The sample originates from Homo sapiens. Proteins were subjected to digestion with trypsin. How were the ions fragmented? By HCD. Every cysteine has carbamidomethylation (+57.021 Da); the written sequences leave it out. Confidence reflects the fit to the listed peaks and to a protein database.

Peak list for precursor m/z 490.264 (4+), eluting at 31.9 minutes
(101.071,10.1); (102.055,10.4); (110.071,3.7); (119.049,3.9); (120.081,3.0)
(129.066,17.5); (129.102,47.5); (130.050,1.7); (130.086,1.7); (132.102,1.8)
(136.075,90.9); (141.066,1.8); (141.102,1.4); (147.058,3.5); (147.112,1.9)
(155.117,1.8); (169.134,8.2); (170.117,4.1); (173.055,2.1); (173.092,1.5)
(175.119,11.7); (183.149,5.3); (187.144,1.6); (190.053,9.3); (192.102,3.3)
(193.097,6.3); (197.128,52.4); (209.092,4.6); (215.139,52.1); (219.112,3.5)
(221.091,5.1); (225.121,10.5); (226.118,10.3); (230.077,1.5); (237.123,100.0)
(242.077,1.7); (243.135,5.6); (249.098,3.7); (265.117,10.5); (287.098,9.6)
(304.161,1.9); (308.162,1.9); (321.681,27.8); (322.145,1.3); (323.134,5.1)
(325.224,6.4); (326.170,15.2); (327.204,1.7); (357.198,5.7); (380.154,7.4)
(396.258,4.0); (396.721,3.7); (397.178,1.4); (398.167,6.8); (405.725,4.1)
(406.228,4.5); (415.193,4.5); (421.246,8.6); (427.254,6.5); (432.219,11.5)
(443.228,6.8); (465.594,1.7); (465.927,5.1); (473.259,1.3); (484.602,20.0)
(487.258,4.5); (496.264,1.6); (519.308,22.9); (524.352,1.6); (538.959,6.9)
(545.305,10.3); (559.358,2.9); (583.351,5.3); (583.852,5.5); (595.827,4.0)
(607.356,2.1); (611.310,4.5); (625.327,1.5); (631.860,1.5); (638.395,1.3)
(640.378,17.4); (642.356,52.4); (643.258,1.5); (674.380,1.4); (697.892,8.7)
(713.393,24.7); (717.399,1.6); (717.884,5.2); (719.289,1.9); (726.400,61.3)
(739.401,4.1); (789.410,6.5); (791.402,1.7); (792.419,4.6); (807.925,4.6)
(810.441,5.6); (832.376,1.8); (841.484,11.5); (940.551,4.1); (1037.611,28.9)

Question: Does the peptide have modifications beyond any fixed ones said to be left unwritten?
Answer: Modified: yes (deamidation on N6).

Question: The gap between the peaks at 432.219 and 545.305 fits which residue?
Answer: With a residue mass of 113.084, leucine or isoleucine (L/I) matches the gap of 113.086.

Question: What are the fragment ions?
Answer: 175.119 y1 +R | 304.161 y2 +E | 432.219 y3 +Q | 545.305 y4 +L | 642.356 y5 +P | 321.681 y5^2 | 713.393 y6 +A | 357.198 y6^2 | 841.484 y7 +K | 421.246 y7^2 | 940.551 y8 +V | 1037.611 y9 +P | 519.308 y9^2 | 583.351 y10^2 +K | 640.378 y11^2 +N | 427.254 y11^3 | 697.892 y12^2 +N(deam) | 465.594 y12^3 | 726.400 y13^2 +G | 484.602 y13^3 | 807.925 y14^2 +Y | 538.959 y14^3 | 243.135 b2 +EI | 415.193 y3-NH3 | 625.327 y5-NH3 | 631.860 y11-NH3^2 | 717.399 y13-H2O^2 | 717.884 y13-NH3^2 | 225.121 b2-H2O | 326.170 b3-H2O | 102.055 a1 | 215.139 a2 | 169.134 internal-PV-CO | 173.055 internal-GN(deam) | 193.097 internal-YG-CO | 197.128 internal-PV | 221.091 internal-YG | 230.077 internal-N(deam)N | 237.123 internal-TY-CO | 265.117 internal-TY | 287.098 internal-GN(deam)N | 325.224 internal-KPV | 396.258 internal-PVKA | 101.071 immonium Q | 136.075 immonium Y | 583.852 y10^2 13C

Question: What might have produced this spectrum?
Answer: EITYGN(deam)NKPVKAPLQER, probability 0.95; EITYGNN(deam)KPVKAPLQER, probability 0.05
The fragments leave the site open.